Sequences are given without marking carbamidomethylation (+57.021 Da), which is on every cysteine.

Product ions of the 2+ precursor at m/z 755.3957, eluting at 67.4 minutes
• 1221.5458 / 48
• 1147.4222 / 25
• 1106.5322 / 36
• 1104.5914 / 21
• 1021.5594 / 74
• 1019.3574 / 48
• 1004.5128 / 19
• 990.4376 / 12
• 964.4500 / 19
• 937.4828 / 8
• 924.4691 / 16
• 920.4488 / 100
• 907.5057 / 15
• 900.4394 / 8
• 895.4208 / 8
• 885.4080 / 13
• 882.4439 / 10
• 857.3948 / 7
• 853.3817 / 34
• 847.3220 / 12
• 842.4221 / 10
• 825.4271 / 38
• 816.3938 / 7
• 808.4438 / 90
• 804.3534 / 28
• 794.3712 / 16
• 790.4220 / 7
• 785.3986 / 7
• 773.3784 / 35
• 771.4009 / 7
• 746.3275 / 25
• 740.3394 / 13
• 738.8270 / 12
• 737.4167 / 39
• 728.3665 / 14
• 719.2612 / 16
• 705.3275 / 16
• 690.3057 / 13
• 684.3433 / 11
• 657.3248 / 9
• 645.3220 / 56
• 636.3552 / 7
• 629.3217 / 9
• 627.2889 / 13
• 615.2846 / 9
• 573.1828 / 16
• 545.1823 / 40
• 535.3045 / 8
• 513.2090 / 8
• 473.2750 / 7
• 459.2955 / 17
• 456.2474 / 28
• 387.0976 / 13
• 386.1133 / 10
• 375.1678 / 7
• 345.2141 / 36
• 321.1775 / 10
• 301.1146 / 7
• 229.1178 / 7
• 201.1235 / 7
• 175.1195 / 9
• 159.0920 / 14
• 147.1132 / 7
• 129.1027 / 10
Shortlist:
#1 EVLM[Oxidation]NVATTTISSK (prob. 0.99)
Formula: C63H112N16O24S
Theoretical neutral mass: 1508.7756 Da
Matched intensity: 29%
Species: Toxoplasma gondii
Order taken from the database: E1-V2, L3-M4, T10-I11
Marked peaks:
y_1 147.1132
y_3 321.1775
y_5 535.3045
y_6 636.3552
y_7 737.4167
y_8 808.4438
y_9 907.5057
y_10 1021.5594
b_2 229.1178
b_7 773.3784
y_1-H2O 129.1027
y_8-H2O 790.4220
y_10-NH3 1004.5128
y_11-CH4SO 1104.5914
b_6-H2O 684.3433
b_8-NH3 857.3948
a_2 201.1235
LM[Oxidation]N internal 375.1678
Probable second peptide in the scan: QCDWFQGDQPTK [z=2] - y_3 345.2141, y_4 473.2750, y_6 645.3220, y_8 920.4488, y_9 1106.5322, y_10 1221.5458

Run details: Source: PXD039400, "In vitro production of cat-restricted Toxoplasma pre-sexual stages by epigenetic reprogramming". Species in the dataset: Homo sapiens and Toxoplasma gondii RH. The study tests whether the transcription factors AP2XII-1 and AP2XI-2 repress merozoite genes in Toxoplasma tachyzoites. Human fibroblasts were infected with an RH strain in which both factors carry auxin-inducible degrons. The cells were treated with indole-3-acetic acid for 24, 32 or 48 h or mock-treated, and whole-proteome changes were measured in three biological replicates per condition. Sample conditions: strain: RH AP2XII-1 mAID / AP2XI-2 mAID; material: infected human foreskin fibroblast cells; genotype: AP2XII-1 and AP2XI-2 conditional double knockdown (auxin-inducible degron); treatment: indole-3-acetic acid (AP2 depletion); time: 48 h; medium: DMEM with 10% fetal bovine serum. Digestion was done with trypsin. MS instrument: Q Exactive HF.